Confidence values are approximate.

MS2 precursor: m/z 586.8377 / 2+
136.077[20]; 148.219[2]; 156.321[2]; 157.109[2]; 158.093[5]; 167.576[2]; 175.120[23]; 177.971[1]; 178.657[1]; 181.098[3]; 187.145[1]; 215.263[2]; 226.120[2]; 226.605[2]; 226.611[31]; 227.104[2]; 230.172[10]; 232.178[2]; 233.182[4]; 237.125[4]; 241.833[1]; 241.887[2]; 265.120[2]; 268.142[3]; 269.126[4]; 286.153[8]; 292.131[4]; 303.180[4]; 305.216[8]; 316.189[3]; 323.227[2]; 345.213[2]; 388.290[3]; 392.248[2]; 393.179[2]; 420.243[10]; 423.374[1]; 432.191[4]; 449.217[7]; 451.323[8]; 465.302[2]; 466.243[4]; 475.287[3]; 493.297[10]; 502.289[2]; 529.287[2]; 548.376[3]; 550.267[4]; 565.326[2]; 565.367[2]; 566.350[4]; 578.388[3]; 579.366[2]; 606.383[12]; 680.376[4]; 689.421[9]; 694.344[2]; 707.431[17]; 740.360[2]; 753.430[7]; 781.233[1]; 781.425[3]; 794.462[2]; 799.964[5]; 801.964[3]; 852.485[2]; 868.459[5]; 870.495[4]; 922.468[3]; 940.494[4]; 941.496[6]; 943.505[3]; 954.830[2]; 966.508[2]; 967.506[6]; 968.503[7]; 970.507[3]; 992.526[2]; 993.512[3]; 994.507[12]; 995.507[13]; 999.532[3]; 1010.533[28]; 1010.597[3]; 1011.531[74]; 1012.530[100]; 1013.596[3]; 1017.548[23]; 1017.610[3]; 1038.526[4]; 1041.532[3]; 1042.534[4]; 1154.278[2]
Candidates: {"(tmtpro)-STLTYQR": "very strong"}
Modifications: a TMTpro tag on the N-terminus
Chemical formula: C45[13C]7H86N12[15N]2O16
Intensity explained: 25%
Bond coverage: 6 of 6
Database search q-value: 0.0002
Organism: Mus musculus
Stretches of unproven order: none
Fragment assignments:
136.077,immonium Y
157.109,y1-H2O
158.093,y1-NH3
175.120,y1
286.153,y2-NH3
303.180,y2
305.216,intact tag
316.189,internal TLT
392.248,b1
393.179,internal TYQ
449.217,y3-NH3
465.302,a2
466.243,y3
475.287,b2-H2O
493.297,b2
550.267,y4-NH3
578.388,a3
606.383,b3
680.376,y5
689.421,b4-H2O
707.431,b4
781.425,y6
852.485,b5-H2O
870.495,b5

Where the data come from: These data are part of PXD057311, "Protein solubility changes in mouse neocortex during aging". Taxonomy: Mus musculus. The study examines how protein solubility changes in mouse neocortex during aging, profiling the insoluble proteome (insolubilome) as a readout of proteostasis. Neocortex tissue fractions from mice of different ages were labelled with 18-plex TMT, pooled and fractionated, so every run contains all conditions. The sample: run type: fraction series; material: neocortex; fraction: basic pH fraction 64. Peptides were produced with trypsin as the protease. Fragmentation was carried out by HCD, with Orbitrap Exploris 480 as the instrument.